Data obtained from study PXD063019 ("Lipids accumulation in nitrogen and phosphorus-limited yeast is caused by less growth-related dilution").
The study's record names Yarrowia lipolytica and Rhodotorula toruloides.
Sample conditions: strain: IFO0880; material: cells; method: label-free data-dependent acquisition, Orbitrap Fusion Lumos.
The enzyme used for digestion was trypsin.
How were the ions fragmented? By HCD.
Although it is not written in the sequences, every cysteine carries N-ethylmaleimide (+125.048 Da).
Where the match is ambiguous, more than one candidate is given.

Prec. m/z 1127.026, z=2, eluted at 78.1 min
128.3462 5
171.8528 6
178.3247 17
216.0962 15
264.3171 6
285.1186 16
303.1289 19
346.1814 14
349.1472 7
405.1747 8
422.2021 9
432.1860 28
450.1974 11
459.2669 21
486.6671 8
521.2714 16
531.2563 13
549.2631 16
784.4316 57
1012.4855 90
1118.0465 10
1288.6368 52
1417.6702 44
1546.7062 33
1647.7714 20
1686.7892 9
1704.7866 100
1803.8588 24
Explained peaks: 346.1814 y3, 459.2669 y4, 784.4316 y7, 1012.4855 y8, 1288.6368 y10, 1417.6702 y11, 1546.7062 y12, 1647.7714 y13, 1704.7866 y14, 1803.8588 y15, 216.0962 b2, 303.1289 b3, 450.1974 b4, 549.2631 b5, 1686.7892 y14-H2O, 285.1186 b3-H2O, 432.1860 b4-H2O, 531.2563 b5-H2O, 422.2021 a4, 521.2714 a5, 349.1472 internal NSF
Sequences that fit:
1) TNSFVGTEEYICPEVINGR 0.99
Modifications: only the fixed ones; Calculated mass: 2252.0419 Da; Share of listed intensity explained: 91%; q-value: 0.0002; Measured neutral mass: 2252.037 Da; Residues the ladder does not order: T1-N2, Y10-I11, P13-V15, N17-R19